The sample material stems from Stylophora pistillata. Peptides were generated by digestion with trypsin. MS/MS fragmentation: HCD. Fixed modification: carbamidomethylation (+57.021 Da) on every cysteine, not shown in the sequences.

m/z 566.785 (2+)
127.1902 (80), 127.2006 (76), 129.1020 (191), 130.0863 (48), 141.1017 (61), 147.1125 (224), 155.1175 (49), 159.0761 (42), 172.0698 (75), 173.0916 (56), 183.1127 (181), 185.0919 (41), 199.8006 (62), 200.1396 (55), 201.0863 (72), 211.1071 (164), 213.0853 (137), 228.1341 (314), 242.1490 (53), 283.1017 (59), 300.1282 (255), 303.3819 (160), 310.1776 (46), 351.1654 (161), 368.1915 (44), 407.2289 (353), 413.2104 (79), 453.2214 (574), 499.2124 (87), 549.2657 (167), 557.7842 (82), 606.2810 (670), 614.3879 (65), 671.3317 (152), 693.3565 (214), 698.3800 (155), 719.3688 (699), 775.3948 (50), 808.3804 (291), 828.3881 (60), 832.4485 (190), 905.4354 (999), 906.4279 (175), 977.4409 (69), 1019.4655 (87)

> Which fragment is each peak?
- 129.1020: y1-H2O
- 130.0863: y1-NH3
- 147.1125: y1
- 159.0761: internal SA
- 185.0919: internal PD-CO
- 200.1396: a2
- 211.1071: b2-NH3
- 213.0853: internal PD
- 228.1341: b2
- 310.1776: y2
- 407.2289: y3
- 453.2214: y8(2+)
- 499.2124: internal PDSAQ
- 557.7842: prec-H2O(2+)
- 693.3565: y6
- 808.3804: y7
- 905.4354: y8

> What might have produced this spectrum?
INPDSAQPYK
Chance of being right: 0.99

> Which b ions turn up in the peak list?
b2.

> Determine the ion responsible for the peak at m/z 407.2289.
mz=407.2289; ion=y3; description=the last 3 residues (PYK), charge 1+

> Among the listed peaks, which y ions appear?
y1, y2, y3, y6, y7 and y8.

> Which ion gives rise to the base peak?
m/z 905.4354 is assigned as y8, that is, the last 8 residues (PDSAQPYK), charge 1+.